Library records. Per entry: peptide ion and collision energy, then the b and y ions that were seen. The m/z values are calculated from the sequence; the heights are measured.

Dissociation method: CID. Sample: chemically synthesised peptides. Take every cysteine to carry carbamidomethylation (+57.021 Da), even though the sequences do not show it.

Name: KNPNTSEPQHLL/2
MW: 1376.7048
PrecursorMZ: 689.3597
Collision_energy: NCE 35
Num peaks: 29
243.145 38 b2
245.186 10 y2
321.664 1 b6(2+)
340.198 2 b3
382.245 67 y3
386.185 1 b7(2+)
412.219 3 y7(2+)
434.712 1 b8(2+)
454.241 12 b4
498.741 6 b9(2+)
510.303 6 y4
519.764 8 y9(2+)
555.289 22 b5
567.270 643 b10(2+)
568.291 85 y10(2+)
607.356 315 y5
623.812 999 b11(2+)
625.312 153 y11(2+)
642.321 29 b6
736.399 39 y6
771.363 212 b7
823.431 77 y7
868.416 13 b8
924.479 50 y8
996.474 161 b9
1038.521 16 y9
1133.533 34 b10
1135.574 373 y10
1249.617 83 y11

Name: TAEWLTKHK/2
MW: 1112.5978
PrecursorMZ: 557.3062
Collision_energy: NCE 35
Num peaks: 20
173.092 227 b2
257.161 11 y4(2+)
284.172 552 y2
302.135 337 b3
313.703 4 y5(2+)
406.742 178 y6(2+)
412.267 145 y3
471.264 467 y7(2+)
484.253 85 b8(2+)
488.214 273 b4
506.782 349 y8(2+)
513.314 740 y4
601.298 316 b5
626.398 694 y5
702.346 236 b6
812.478 999 y6
830.441 289 b7
941.520 450 y7
967.500 103 b8
1012.557 13 y8

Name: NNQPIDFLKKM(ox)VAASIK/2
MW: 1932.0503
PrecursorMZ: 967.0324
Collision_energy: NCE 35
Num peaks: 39
347.229 141 y3
357.152 310 b3
418.266 127 y4
432.255 8 y8(2+)
454.204 125 b4
489.303 190 y5
496.302 130 y9(2+)
567.289 86 b5
588.372 136 y6
626.378 150 y11(2+)
673.350 77 b11(2+)
682.315 299 b6
722.884 157 b12(2+)
735.407 168 y7
740.434 157 y13(2+)
758.403 258 b13(2+)
788.960 893 y14(2+)
829.384 174 b7
837.438 260 b15(2+)
852.990 299 y15(2+)
863.502 703 y8
893.980 781 b16(2+)
910.011 797 y16(2+)
942.468 313 b8
991.597 276 y9
1070.563 761 b9
1104.681 244 y10
1198.658 224 b10
1251.749 999 y11
1345.693 94 b11
1366.776 418 y12
1444.762 214 b12
1479.860 51 y13
1515.799 142 b13
1576.913 704 y14
1586.836 99 b14
1673.868 32 b15
1704.972 5 y15
1786.952 42 b16

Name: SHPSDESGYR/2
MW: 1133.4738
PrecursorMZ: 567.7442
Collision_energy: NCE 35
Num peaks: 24
175.119 8 y1
225.098 386 b2
306.143 1 y5(2+)
322.151 7 b3
327.130 1 b6(2+)
338.182 2 y2
363.656 4 y6(2+)
395.204 4 y3
399.157 4 b8(2+)
407.172 4 y7(2+)
409.183 10 b4
455.699 84 y8(2+)
480.688 14 b9(2+)
482.236 23 y4
524.210 45 b5
524.228 45 y9(2+)
611.278 38 y5
653.253 17 b6
726.305 11 y6
740.285 4 b7
797.306 5 b8
813.337 15 y7
910.390 999 y8
960.369 11 b9

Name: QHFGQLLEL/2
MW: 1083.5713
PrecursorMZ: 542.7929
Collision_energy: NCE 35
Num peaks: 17
261.145 159 y2
266.125 14 b2
356.182 68 b6(2+)
374.229 81 y3
413.193 78 b3
470.215 45 b4
477.246 999 b8(2+)
478.764 26 y8(2+)
487.313 76 y4
598.273 60 b5
615.371 8 y5
672.393 6 y6
711.357 135 b6
819.461 21 y7
824.441 470 b7
953.484 119 b8
956.520 4 y8

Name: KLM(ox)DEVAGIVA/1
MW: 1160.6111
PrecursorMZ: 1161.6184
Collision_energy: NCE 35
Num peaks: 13
389.222 7 b3
430.266 2 y5
504.249 49 b4
633.291 27 b5
658.377 16 y7
732.360 138 b6
773.404 3 y8
803.397 164 b7
860.418 66 b8
920.439 4 y9
973.502 999 b9
1033.523 8 y10
1072.571 951 b10

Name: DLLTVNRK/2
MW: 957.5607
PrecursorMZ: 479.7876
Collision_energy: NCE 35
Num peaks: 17
147.113 7 y1
229.118 382 b2
258.666 11 y4(2+)
303.214 28 y2
309.190 93 y5(2+)
342.202 120 b3
365.732 702 y6(2+)
406.735 4 b7(2+)
417.257 205 y3
422.274 524 y7(2+)
443.250 110 b4
516.325 355 y4
542.318 9 b5
617.373 999 y5
656.361 1 b6
730.457 342 y6
812.462 63 b7

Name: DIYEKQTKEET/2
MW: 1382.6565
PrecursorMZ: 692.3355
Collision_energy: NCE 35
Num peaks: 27
229.118 87 b2
249.108 29 y2
325.163 2 b5(2+)
368.180 5 y6(2+)
378.151 38 y3
392.182 136 b3
432.227 45 y7(2+)
439.716 3 b7(2+)
496.748 37 y8(2+)
503.764 29 b8(2+)
506.246 162 y4
521.224 178 b4
568.285 235 b9(2+)
578.280 879 y9(2+)
607.293 204 y5
632.806 999 b10(2+)
634.822 455 y10(2+)
649.319 45 b5
735.352 155 y6
777.378 186 b6
863.447 374 y7
878.425 206 b7
992.490 240 y8
1006.520 261 b8
1135.563 142 b9
1155.553 209 y9
1264.606 15 b10

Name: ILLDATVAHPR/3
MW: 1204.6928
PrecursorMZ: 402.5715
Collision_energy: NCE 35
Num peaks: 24
175.119 1 y1
205.119 1 y3(2+)
227.175 96 b2
240.638 2 y4(2+)
272.172 12 y2
290.172 2 y5(2+)
340.259 13 b3
340.696 13 y6(2+)
376.214 29 y7(2+)
409.231 8 y3
433.728 53 y8(2+)
455.286 3 b4
467.771 3 b9(2+)
480.268 19 y4
490.270 999 y9(2+)
516.298 1 b10(2+)
526.324 1 b5
546.812 150 y10(2+)
579.336 5 y5
627.371 1 b6
680.384 3 y6
726.440 1 b7
751.421 2 y7
866.448 1 y8

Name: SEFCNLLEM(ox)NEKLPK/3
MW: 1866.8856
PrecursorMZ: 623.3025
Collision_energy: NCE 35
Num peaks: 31
217.082 56 b2
243.176 2 y4(2+)
244.166 5 y2
307.697 1 y5(2+)
357.250 4 y3
364.150 13 b3
438.236 8 y7(2+)
485.345 5 y4
502.758 14 y8(2+)
524.181 10 b4
559.300 33 y9(2+)
614.387 20 y5
615.842 14 y10(2+)
638.224 2 b5
672.863 66 y11(2+)
728.430 2 y6
751.308 3 b6
752.879 188 y12(2+)
756.329 1 b12(2+)
812.871 8 b13(2+)
826.413 999 y13(2+)
864.392 2 b7
875.466 2 y7
890.934 7 y14(2+)
993.435 1 b8
1004.508 2 y8
1117.592 1 y9
1140.470 1 b9
1254.513 1 b10
1383.556 1 b11
1511.651 1 b12